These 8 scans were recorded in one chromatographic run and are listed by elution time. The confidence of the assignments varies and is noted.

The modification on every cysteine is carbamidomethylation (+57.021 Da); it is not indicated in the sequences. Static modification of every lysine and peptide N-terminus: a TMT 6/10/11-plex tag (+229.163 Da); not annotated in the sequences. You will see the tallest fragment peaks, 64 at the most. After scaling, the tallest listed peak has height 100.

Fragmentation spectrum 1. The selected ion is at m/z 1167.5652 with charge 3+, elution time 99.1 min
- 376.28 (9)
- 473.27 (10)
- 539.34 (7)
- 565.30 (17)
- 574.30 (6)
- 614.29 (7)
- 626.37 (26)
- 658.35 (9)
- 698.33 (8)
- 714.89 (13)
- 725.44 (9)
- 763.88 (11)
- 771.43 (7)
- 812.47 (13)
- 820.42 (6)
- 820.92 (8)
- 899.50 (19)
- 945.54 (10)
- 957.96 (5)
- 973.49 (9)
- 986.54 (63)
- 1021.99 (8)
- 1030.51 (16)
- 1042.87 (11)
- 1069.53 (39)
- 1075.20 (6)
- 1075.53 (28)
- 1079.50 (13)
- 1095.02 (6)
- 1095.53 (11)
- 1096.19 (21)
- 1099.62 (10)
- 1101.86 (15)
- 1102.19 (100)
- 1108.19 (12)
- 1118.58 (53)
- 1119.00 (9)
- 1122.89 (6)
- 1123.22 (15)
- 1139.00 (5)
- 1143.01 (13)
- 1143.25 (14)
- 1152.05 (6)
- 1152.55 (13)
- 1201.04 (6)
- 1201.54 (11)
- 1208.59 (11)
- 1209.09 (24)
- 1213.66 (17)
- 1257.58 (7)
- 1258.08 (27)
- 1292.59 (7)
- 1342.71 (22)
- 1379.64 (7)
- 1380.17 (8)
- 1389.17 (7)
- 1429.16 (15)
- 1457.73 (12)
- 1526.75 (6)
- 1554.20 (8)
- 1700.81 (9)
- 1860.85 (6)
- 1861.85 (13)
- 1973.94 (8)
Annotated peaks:
376.28 y1+
473.27 b4++
539.34 y2+
565.30 b6-H3PO4++
614.29 b6++
626.37 y3+
658.35 b8-H3PO4++
698.33 b8-H2O++
714.89 b9-H3PO4++
725.44 y4+
763.88 b9++
771.43 b10-H3PO4++
812.47 y5+
820.42 b10++
820.92 b10++ isotope
899.50 y6+
945.54 b4+
986.54 y7+
1021.99 b13++
1030.51 b14-H3PO4++
1079.50 b14++
1095.02 b15-H3PO4++
1095.53 b15-H3PO4++ isotope
1099.62 y8+
1152.05 b16-H3PO4++
1152.55 b16-H3PO4++ isotope
1201.04 b16++
1201.54 b16++ isotope
1208.59 b17-H3PO4++
1209.09 b17-H3PO4++ isotope
1213.66 y9+
1257.58 b17++
1258.08 b17++ isotope
1292.59 b18-NH3++
1342.71 y10+
1429.16 b21-NH3++
1457.73 y11+
1526.75 b9+
1554.20 b23-NH3++
1700.81 y13+
1860.85 y14+
1861.85 y14+ isotope
1973.94 y15+
Best match: KNEDS[Phospho]DSVILCNEDENISSSVSYK at M+1
Confidence: 0.90
Close rivals: KNEDSDS[Phospho]VILCNEDENISSSVSYK at M+1 (0.05)
Same sequence; the site is what is uncertain.
Modified residues: phosphorylation on S5; Calculated monoisotopic mass: 3498.6682 Da

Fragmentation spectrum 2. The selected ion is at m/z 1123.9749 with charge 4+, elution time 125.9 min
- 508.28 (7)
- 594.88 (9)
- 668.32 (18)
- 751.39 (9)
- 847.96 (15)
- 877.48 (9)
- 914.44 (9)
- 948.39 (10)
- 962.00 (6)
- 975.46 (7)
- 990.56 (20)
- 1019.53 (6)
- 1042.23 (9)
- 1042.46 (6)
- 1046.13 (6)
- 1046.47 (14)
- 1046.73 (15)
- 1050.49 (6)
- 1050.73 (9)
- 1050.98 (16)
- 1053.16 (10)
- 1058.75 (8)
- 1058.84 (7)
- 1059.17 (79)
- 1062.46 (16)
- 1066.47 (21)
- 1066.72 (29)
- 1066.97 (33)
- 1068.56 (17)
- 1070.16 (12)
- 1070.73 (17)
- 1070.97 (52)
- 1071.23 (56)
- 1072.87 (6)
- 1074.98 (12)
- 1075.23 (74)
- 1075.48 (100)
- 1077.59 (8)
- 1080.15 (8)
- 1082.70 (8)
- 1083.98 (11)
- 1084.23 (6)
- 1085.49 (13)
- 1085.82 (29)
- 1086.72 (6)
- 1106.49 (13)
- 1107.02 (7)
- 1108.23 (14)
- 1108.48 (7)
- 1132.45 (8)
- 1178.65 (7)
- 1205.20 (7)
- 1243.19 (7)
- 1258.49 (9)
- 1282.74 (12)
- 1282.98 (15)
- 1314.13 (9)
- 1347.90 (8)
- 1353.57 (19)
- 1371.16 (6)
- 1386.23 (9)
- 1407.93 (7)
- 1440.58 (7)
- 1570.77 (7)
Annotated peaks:
508.28 y4+
594.88 b4++
668.32 y5+
847.96 b8++
948.39 y7+
962.00 b10++
1068.56 b12++
1072.87 y17-H3PO4++
1132.45 y9-H3PO4+
Best match: KKEDYNNDNNNVDNM[Oxidation]NNS[Phospho]NNQS[Phospho]DS[Phospho]ICGIYR
Confidence: 0.80

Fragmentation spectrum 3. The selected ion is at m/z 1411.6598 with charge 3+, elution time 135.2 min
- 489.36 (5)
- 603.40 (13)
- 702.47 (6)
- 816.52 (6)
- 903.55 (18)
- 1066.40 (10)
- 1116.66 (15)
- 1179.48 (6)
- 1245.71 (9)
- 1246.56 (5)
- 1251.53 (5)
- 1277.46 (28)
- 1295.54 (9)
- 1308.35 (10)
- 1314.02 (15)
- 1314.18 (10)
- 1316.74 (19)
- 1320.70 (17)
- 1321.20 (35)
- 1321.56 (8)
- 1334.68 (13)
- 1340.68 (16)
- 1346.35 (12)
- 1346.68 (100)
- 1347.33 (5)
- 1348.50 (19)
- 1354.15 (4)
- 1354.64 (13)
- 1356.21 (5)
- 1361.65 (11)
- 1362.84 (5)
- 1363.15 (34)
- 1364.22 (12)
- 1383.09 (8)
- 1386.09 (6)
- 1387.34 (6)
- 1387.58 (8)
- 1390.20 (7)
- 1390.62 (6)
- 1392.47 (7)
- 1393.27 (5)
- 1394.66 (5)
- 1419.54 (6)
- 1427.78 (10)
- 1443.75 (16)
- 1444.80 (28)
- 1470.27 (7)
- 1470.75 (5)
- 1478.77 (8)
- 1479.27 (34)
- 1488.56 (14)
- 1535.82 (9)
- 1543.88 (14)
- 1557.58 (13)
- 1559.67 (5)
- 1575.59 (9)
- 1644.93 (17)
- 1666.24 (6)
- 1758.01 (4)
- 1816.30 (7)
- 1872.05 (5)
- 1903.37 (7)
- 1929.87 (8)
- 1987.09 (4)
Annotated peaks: -
Best match: not identified

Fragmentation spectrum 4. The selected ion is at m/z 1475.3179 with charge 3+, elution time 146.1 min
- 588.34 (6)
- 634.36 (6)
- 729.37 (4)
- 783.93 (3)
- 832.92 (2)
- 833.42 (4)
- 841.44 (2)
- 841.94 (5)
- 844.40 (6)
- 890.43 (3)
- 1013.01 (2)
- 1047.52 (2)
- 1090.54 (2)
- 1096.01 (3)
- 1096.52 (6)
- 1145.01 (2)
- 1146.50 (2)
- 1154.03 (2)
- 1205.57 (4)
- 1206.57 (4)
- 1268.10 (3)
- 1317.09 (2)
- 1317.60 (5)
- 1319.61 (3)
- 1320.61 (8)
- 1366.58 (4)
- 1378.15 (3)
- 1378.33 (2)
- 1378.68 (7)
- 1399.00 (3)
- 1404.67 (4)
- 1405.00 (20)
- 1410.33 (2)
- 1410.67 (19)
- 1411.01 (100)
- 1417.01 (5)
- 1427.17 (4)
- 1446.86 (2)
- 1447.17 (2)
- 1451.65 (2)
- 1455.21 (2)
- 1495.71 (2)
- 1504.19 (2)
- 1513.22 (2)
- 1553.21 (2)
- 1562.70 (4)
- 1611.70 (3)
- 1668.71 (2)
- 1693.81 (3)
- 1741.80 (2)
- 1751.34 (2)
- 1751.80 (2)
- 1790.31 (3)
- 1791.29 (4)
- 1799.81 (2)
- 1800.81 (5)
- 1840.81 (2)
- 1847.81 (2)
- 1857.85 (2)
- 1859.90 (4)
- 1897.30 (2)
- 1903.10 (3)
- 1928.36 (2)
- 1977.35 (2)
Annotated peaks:
588.34 y6-H3PO4++
634.36 y3+
729.37 b5+
783.93 y9-H3PO4++
832.92 y9++
833.42 y9++ isotope
841.44 y10-H3PO4++
841.94 y10-H3PO4++ isotope
844.40 b6+
890.43 y10++
1090.54 b8+
1096.01 y14-H3PO4++
1096.52 y14-H3PO4++ isotope
1145.01 y14++
1319.61 b10+
1320.61 b10+ isotope
1562.70 b12-H2O+
1693.81 b13+
1847.81 y25++
Best match: GNVNDDFVNDNFIYYDS[Phospho]NIDDIYDKS[Phospho]DEEK at M+1
Confidence: 0.85
Modified residues: phosphorylation on S17 and phosphorylation on S26; Calculated monoisotopic mass: 4421.9387 Da

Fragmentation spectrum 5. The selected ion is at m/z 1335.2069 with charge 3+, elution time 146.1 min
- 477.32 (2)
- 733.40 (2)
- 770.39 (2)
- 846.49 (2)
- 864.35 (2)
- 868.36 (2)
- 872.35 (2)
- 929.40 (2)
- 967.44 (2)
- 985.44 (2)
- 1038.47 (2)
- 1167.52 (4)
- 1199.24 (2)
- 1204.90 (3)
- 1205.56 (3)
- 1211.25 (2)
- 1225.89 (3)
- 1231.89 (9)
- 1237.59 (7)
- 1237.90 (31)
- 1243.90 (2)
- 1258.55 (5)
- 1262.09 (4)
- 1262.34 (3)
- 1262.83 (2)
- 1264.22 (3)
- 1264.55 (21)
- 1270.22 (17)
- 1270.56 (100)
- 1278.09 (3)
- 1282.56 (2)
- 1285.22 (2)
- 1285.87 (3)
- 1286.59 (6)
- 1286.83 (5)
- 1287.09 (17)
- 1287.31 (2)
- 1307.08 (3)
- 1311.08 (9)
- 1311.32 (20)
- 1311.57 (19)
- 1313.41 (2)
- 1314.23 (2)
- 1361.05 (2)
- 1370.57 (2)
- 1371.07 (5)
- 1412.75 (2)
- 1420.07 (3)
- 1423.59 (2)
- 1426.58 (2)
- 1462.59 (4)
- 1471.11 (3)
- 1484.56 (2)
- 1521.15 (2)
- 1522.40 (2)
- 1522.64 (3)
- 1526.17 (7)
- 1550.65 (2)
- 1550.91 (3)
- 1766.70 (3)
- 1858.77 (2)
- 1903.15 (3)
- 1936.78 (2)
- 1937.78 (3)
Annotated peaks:
733.40 y4+
770.39 b5-H3PO4+
846.49 y5+
868.36 b5+
872.35 y12-H3PO4++
967.44 b6+
985.44 y14-H3PO4++
1038.47 b7+
1167.52 b8+
1423.59 y9+
1936.78 b14+
1937.78 b14+ isotope
Best match: INES[Phospho]DVAETCYETDIIS[Phospho]NHS[Phospho]S[Phospho]NELNNEK
Confidence: 0.80

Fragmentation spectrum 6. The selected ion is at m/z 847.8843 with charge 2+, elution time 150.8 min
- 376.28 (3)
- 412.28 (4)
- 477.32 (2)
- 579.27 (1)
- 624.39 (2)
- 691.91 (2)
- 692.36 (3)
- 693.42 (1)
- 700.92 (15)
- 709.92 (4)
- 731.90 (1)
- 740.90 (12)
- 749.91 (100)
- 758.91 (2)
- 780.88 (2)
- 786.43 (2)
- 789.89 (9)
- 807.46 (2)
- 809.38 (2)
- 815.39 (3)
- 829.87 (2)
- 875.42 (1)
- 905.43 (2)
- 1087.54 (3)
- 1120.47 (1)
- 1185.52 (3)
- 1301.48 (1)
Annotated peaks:
376.28 y1+
412.28 b2-H3PO4+
477.32 y2+
579.27 b3-H3PO4+
624.39 y3+
692.36 b4-H3PO4+
693.42 y4-H3PO4+
807.46 y5-H3PO4+
905.43 y5+
1087.54 y7-H3PO4+
1120.47 b7-H3PO4+
1185.52 y7+
1301.48 b8-H2O+
Best match: S[Phospho]IS[Phospho]INS[Phospho]FTK
Confidence: 0.98
Modified residues: phosphorylation on S1, phosphorylation on S3 and phosphorylation on S6; Calculated monoisotopic mass: 1693.7536 Da; Precursor mass error: +0.3 ppm

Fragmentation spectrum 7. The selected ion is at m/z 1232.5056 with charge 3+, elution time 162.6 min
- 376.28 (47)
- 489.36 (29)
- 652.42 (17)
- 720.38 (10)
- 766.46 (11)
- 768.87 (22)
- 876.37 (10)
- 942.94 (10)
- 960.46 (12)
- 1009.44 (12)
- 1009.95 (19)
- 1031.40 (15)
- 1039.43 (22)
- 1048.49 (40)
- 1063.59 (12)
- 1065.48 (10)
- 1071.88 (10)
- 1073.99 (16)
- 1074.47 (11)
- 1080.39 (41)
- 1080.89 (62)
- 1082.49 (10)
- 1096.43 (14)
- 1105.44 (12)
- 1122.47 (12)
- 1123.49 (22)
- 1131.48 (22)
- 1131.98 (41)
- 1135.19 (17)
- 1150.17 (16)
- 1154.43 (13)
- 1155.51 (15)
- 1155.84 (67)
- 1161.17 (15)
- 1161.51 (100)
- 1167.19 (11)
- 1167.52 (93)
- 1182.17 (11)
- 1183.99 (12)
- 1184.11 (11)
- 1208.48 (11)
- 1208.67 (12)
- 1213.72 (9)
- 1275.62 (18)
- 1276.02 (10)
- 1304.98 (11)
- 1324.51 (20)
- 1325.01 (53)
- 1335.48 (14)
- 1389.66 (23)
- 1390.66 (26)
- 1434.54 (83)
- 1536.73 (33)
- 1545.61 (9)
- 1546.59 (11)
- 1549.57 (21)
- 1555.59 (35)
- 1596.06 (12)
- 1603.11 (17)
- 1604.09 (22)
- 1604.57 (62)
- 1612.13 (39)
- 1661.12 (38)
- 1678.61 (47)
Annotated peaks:
376.28 y1+
489.36 y2+
652.42 y3+
766.46 y4+
768.87 y10++
876.37 b5+
960.46 y14-H3PO4++
1009.44 y14++
1009.95 y14++ isotope
1039.43 b6+
1048.49 y6+
1063.59 y7-H3PO4+
1082.49 y16-H3PO4++
1122.47 b7-H3PO4+
1131.48 y16++
1131.98 y16++ isotope
1275.62 y8+
1335.48 b8+
1389.66 y9+
1390.66 y9+ isotope
1434.54 b9+
1536.73 y10+
1546.59 y22-NH3++
1549.57 b10+
1603.11 y23-H2O++
1612.13 y23++
1678.61 b11+
Best match: ENNCEYT[Phospho]DVDETS[Phospho]NVFNNLS[Phospho]DNYIK
Confidence: 0.60
Close rivals: ENNCEY[Phospho]TDVDETS[Phospho]NVFNNLS[Phospho]DNYIK (0.25); ENNCEYT[Phospho]DVDET[Phospho]SNVFNNLS[Phospho]DNYIK (0.10)
Same sequence; the site is what is uncertain.

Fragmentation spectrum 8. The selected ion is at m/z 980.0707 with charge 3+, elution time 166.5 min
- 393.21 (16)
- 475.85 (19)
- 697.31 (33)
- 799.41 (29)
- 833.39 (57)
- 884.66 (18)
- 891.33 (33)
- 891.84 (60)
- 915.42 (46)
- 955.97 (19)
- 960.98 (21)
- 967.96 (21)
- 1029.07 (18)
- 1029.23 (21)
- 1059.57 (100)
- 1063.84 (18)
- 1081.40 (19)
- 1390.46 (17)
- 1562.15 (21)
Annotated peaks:
697.31 y5+
799.41 b6+
891.33 y14-H3PO4++
891.84 y14-H3PO4++ isotope
1059.57 b8+
Best match: DPNSGVFLPS[Phospho]DNT[Phospho]ES[Phospho]VIYNMNR
Confidence: 0.50

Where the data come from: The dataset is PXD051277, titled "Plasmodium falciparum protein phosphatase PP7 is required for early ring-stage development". The sample analysed here came from Plasmodium falciparum 3D7. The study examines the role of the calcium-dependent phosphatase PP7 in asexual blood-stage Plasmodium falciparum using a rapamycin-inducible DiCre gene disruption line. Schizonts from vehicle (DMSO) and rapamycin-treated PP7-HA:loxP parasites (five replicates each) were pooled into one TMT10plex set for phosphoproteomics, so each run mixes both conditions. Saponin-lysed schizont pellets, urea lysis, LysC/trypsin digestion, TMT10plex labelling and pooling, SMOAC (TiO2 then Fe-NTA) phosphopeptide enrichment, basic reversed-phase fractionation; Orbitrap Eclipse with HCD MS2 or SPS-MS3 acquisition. Protease: trypsin. Acquisition details: instrument Orbitrap Eclipse, fragmentation CID.